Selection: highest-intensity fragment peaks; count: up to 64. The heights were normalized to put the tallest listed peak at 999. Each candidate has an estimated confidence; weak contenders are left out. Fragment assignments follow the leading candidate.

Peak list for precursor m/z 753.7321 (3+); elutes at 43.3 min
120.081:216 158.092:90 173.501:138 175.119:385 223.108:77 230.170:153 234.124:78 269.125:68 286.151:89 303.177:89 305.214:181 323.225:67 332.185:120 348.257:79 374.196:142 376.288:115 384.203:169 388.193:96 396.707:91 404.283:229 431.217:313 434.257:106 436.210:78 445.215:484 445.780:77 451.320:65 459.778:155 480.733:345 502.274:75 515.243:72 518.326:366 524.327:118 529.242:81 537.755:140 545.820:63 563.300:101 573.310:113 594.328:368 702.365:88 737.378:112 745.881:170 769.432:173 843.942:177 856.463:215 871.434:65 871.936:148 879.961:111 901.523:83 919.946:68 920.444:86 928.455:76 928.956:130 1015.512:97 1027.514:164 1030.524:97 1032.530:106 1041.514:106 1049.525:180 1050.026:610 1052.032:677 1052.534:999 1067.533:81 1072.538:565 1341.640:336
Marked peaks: 175.119 -> y1 +R | 303.177 -> y2 +Q | 502.274 -> y5 +AGA | 573.310 -> y6 +A | 769.432 -> y8 +PV | 856.463 -> y9 +S | 1072.538 -> y11 +SE | 1341.640 -> y14 +PGD | 871.434 -> y17 2+ +PFR | 928.455 -> y18 2+ +N | 404.283 -> b1 +[TMTpro]-V | 518.326 -> b2 +N | 459.778 -> b5 2+ +PFR | 594.328 -> b8 2+ +PGD | 702.365 -> b10 2+ +SE | 745.881 -> b11 2+ +S | 843.942 -> b13 2+ +PV | 158.092 -> y1-NH3 | 286.151 -> y2-NH3 | 919.946 -> y18-NH3 2+ | 901.523 -> b5-NH3 | 376.288 -> a1 | 120.081 -> immonium F | 305.214 -> cleaved tag | 920.444 -> y18-NH3 2+ isotope | 928.956 -> y18 2+ isotope
Ranked matches:
  [TMTpro]-VNPFRPGDSESPVAAGAQR, 0.99
Formula: C91[13C]7H156N28[15N]2O31
Precursor error: +0.7 ppm
Intensity explained: 41%
Protein match: Zyxin (Zyx, D4A7U1)
Location: 139-157
Taxon: Rattus norvegicus
Measured neutral mass: 2258.174 Da
Residues the ladder does not order: P3-R5, P6-D8, S9-E10, P12-V13, A15-A17

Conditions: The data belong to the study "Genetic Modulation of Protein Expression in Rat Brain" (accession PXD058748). The sample under study is from Rattus norvegicus. Recorded for this sample: material: whole brain. Proteins were digested with trypsin. How were the spectra acquired? On Orbitrap Fusion, using HCD.